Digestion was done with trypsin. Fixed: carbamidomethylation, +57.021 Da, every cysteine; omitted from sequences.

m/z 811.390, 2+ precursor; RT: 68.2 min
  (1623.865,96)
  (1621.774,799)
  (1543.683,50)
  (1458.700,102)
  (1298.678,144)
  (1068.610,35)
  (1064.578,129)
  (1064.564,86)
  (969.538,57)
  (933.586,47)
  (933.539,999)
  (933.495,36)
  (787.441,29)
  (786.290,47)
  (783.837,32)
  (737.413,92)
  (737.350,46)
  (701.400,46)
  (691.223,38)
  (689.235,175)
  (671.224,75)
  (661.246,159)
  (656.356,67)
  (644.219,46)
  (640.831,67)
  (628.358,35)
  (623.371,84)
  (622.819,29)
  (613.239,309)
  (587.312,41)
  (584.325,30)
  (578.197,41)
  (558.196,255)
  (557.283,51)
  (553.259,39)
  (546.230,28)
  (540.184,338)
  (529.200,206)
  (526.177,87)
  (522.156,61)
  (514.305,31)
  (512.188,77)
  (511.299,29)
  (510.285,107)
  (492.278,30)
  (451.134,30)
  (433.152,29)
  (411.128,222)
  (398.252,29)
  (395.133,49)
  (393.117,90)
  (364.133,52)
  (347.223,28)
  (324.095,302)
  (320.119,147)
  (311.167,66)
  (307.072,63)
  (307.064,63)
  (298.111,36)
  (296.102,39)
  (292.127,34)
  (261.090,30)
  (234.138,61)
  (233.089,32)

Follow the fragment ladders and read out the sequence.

From precursor m/z 811.390 and charge 2+, the neutral mass comes to 1620.765 Da.

Reading the y ions from the C-terminus, with water plus a proton (19.018) as the start:
y2 234.138: +215.120 = a gap (could be K + S, in either order)
y3 347.223: +113.085 = L/I
y4 510.285: +163.062 = Y
y5 623.371: +113.086 = L/I
y6 737.413: +114.042 = N
y8 933.539: +196.126 = a gap (could be P + V, in either order)
y9 1064.578: +131.039 = M
y11 1298.678: +234.100 = a gap (could be A + Y, or F + S, or H + P, in either order)
y12 1458.700: +160.022 = C(+57.02)
MH+ - last y ion: 163.07 = Y

Beginning at a proton (1.007), read the b ions from the N-terminus:
b2 324.095: +323.088 = a gap (could be C(+57.02) + Y, in either order)
b3 411.128: +87.033 = S
b4 558.196: +147.068 = F
b5 689.235: +131.039 = M
b6 786.290: +97.055 = P

From b 786.290, y 737.413 and the neutral mass: 99.08 = V

The steps fix YCSFMPVNLYL[215.120], where a mass stands for residues that they leave open. L = Leu or Ile.

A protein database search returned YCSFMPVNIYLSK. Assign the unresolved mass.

- SK: calculated 215.127, observed 215.120
The whole peptide comes to 1620.768 Da, against 1620.765 measured.

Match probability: 99%
Matched peaks: y2 = 234.138; a2 = 296.102; int. PVN = 311.167; b2 = 324.095; y3 = 347.223; b3-18 = 393.117; int. CSF = 395.133; b3 = 411.128; y4-18 = 492.278; y4 = 510.285; int. CSFM = 526.177; b4-18 = 540.184; b4 = 558.196; int. PVNIY = 587.312; y5 = 623.371; y11-18^2 = 640.831; a5 = 661.246; b5-18 = 671.224; b5 = 689.235; y6 = 737.413; b6 = 786.290; y8 = 933.539; y9 = 1064.578; y11 = 1298.678; y12 = 1458.700